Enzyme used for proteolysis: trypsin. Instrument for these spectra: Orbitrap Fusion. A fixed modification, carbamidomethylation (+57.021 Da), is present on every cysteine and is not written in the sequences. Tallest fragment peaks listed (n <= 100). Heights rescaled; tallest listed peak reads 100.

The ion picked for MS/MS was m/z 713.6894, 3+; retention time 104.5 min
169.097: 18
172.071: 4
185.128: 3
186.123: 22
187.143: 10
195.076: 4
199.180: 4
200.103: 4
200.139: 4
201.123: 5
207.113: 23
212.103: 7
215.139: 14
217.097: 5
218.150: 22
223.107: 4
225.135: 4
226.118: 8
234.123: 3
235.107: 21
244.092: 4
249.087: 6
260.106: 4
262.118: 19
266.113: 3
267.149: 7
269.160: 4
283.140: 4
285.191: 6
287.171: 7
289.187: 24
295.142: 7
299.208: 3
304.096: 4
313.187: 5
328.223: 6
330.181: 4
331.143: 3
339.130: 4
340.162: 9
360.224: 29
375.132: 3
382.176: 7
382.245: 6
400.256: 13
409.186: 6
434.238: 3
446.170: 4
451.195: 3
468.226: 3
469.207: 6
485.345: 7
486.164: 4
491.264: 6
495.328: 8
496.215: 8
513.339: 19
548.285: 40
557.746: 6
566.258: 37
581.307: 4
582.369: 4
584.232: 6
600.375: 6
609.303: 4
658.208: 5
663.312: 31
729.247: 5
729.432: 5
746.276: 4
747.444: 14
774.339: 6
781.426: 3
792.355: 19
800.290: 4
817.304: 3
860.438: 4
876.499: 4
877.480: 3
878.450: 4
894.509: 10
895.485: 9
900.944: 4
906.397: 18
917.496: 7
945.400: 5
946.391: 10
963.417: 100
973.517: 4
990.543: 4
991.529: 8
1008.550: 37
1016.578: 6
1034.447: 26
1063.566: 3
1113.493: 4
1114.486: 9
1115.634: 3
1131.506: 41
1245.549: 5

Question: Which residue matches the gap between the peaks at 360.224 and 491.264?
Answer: Between the peaks lies a gap of 131.040, matching methionine (M), for which the residue mass is 131.040.

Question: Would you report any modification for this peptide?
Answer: No, none.

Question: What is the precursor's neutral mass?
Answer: From (m/z − 1.00728) × 3 we get 2138.046 Da.

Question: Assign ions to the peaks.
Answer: 218.15 [y2], 289.19 [y3], 360.22 [y4], 491.26 [y5], 548.29 [y6], 663.31 [y7], 792.36 [y8], 906.40 [y9], 963.42 [y10], 1034.45 [y11], 1131.51 [y12], 566.26 [y12²⁺], 1245.55 [y13], 186.12 [b2], 287.17 [b3], 400.26 [b4], 513.34 [b5], 600.38 [b6], 747.44 [b7], 894.51 [b8], 1008.55 [b9], 200.14 [y2-H2O], 201.12 [y2-NH3], 774.34 [y8-H2O], 945.40 [y10-H2O], 946.39 [y10-NH3], 1113.49 [y12-H2O], 1114.49 [y12-NH3], 557.75 [y12-NH3²⁺], 169.10 [b2-NH3], 269.16 [b3-H2O], 382.25 [b4-H2O], 495.33 [b5-H2O], 729.43 [b7-H2O], 876.50 [b8-H2O], 877.48 [b8-NH3], 990.54 [b9-H2O], 991.53 [b9-NH3], 485.35 [a5], 172.07 [internal-GN], 187.14 [internal-TL-CO], 207.11 [internal-SF-CO], 212.10 [internal-NP], 215.14 [internal-TL], 217.10 [internal-SF-H2O], 226.12 [internal-PAG], 234.12 [internal-FN-CO], 235.11 [internal-SF], 244.09 [internal-NE], 260.11 [internal-GMA], 262.12 [internal-FN], 267.15 [internal-FF-CO], 283.14 [internal-NPA], 295.14 [internal-FF], 304.10 [internal-DGM], 328.22 [internal-TLI], 331.14 [internal-GMAA], 340.16 [internal-NPAG], 375.13 [internal-DGMA], 382.18 [internal-SFF], 409.19 [internal-FFN], 469.21 [internal-PAGNE], 496.22 [internal-SFFN], 584.23 [internal-PAGNED]

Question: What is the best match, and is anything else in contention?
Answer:
- GKTLISFFNPAGNEDGMAAAK, 99%
Probable second peptide in the scan: AAGIVVGSVDELVAK (2+), giving 200.10 [b3], 313.19 [b4], 917.50 [y9], 1115.63 [y11]